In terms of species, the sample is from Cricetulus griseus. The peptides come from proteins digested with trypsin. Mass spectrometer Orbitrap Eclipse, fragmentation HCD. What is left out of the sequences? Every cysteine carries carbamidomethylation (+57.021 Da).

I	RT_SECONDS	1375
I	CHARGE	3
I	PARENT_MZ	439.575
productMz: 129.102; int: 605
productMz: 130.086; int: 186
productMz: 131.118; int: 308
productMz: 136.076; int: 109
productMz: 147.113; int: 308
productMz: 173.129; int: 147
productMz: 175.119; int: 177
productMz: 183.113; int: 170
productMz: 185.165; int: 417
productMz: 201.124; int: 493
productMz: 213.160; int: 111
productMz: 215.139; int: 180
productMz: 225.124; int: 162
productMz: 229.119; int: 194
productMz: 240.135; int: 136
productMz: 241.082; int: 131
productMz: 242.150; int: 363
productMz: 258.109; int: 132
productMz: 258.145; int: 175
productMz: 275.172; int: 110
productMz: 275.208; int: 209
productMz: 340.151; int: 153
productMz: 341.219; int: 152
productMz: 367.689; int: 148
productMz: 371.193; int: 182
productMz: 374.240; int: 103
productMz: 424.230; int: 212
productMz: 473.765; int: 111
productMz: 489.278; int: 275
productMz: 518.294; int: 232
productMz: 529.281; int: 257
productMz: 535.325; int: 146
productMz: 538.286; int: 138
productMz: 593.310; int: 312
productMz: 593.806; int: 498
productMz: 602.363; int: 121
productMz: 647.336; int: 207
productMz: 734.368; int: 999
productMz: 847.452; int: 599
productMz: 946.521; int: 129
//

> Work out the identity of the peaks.
y1-H2O at 129.102; y1-NH3 at 130.086; y1 at 147.113; int(LS-CO) at 173.129; int(LS-H2O) at 183.113; int(VL-CO) at 185.165; int(LS) at 201.124; int(VL) at 213.160; b2-NH3 at 225.124; int(EV) at 229.119; int(EK-H2O) at 240.135; b2 at 242.150; int(QE) at 258.109; int(EK) at 258.145; y2 at 275.208; y6++ at 367.689; b3 at 371.193; y7++ at 424.230; y8++ at 473.765; y4 at 518.294; y9-H2O++ at 529.281; y9++ at 538.286; y10-H2O++ at 593.310; y10-NH3++ at 593.806; y5 at 647.336; y6 at 734.368; y7 at 847.452; y8 at 946.521

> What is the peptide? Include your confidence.
LQEVLSENEKK
Confidence in the match: 99%
Next best: nothing close

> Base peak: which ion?
m/z 734.368 is due to y6, that is, the last 6 residues (SENEKK), charge 1+.